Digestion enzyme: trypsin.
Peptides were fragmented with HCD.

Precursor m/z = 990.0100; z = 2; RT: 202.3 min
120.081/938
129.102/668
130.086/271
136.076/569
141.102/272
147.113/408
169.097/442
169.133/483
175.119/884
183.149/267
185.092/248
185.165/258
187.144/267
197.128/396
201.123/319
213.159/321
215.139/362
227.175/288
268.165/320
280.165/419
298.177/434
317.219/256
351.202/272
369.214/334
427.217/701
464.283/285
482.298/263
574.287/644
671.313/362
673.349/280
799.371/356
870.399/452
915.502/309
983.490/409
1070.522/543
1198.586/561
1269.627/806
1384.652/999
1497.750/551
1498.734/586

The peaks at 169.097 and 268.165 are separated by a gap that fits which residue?
Observed 99.068, residue mass 99.068, matched to valine (V).

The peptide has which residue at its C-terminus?
Arginine [R].

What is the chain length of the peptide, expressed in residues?
18 residues in total.

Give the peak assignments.
y1 at 175.119, y5 at 671.313, y6 at 799.371, y7 at 870.399, y8 at 983.490, y9 at 1070.522, y10 at 1198.586, y11 at 1269.627, y12 at 1384.652, b2 at 169.097, b3 at 268.165, b4 at 369.214, b5 at 482.298, b4-H2O at 351.202, b5-H2O at 464.283, a2 at 141.102, int(PV-CO) at 169.133, int(TL-CO) at 187.144, int(PV) at 197.128, int(VT) at 201.123, int(TL) at 215.139, int(LL) at 227.175, int(PVT-H2O) at 280.165, int(PVT) at 298.177, imm(F) at 120.081

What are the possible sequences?
APVTLLDAQSLAQSFFN(+0.98)R (98%)